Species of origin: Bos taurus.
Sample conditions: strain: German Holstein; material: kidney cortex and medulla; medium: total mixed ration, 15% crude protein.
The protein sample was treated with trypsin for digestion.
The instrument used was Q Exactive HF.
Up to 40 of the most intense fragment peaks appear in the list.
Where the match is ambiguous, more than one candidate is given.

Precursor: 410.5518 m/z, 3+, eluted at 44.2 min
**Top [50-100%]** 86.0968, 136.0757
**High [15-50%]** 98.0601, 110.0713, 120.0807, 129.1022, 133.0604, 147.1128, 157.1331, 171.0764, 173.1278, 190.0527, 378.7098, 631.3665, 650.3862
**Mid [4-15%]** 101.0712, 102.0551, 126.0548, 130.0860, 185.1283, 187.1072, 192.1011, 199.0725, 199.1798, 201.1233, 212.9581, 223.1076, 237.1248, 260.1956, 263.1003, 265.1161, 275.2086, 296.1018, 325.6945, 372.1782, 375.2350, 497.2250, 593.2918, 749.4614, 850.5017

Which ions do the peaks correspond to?
147.11 y1 +K; 275.21 y2 +K; 650.39 y5 +DFI; 325.69 y5(2+); 749.46 y6 +V; 375.24 y6(2+); 850.50 y7 +T; 129.10 y1-18; 130.09 y1-17; 199.07 b2-18; 102.06 a1; 173.13 int. TV-28; 201.12 int. TV; 237.12 int. YT-28; 263.10 int. DF; 265.12 int. YT; 86.10 immonium L/I; 120.08 immonium F; 136.08 immonium Y

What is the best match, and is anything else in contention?
ESYTVDFIKK (prob. 0.99)

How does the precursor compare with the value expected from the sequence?
By calculation the m/z is 410.5519, which means an error of -0.3 ppm.

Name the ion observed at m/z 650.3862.
The identity of the m/z 650.3862 peak is y5: the last 5 residues (DFIKK), charge 1+.

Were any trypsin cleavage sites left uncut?
1, namely after K9.